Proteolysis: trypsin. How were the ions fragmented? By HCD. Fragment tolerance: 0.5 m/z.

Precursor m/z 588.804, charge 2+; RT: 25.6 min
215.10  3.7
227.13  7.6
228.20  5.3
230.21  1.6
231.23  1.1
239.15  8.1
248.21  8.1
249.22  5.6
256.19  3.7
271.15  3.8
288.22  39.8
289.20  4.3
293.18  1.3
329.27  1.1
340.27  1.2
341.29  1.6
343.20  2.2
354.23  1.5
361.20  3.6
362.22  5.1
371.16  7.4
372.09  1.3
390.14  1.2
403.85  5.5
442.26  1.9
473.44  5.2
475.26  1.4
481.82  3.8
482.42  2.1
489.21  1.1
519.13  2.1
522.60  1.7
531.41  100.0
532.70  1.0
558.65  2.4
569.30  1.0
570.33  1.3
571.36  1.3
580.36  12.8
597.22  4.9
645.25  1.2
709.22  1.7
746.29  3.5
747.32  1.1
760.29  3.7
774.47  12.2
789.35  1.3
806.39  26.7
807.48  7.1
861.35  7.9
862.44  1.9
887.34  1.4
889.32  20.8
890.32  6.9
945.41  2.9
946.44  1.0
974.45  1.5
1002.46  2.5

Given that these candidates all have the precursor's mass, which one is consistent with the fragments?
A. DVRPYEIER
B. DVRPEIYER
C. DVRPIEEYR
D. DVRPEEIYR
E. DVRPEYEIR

E, peptide DVRPEYEIR. Matching the b and y ions to the spectrum gives 9 for A, 10 for B, 8 for C, 10 for D and 13 for E.

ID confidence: 0.99
Fragment annotation:
* 215.10 = b2+
* 271.15 = y2-NH3+
* 288.22 = y2+
* 343.20 = a3+
* 371.16 = b3+
* 372.09 = b3+ 13C
* 403.85 = y6++
* 481.82 = y7++
* 531.41 = y8++
* 597.22 = b5+
* 760.29 = b6+
* 806.39 = y6+
* 807.48 = y6+ 13C
* 861.35 = a7+
* 889.32 = b7+
* 890.32 = b7+ 13C
* 945.41 = y7-NH3+
* 946.44 = y7-NH3+ 13C
* 1002.46 = b8+